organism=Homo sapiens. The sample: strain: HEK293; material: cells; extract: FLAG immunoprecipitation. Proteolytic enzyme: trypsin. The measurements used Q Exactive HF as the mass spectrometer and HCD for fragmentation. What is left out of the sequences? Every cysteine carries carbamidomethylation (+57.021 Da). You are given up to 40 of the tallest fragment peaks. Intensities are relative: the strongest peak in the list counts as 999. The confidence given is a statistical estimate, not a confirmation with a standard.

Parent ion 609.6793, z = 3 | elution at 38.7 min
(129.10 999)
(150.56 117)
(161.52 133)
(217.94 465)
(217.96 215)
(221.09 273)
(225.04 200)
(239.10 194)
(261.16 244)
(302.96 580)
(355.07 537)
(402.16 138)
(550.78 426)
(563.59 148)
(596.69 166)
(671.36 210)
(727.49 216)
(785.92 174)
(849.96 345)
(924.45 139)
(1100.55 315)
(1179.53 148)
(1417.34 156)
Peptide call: KKGAKLTPEEEEILNK (prob. 0.90)
Precursor mass error: +0.6 ppm
Cleavages seen: 4 of 15
Protein match: Small ribosomal subunit protein eS8 (RPS8, P62241)
Residues: 124-139
Fragment matches:
129.10 → b2++
550.78 → y9++
849.96 → y15++
1100.55 → y9
261.16 → y2
727.49 → b7
785.92 → y14++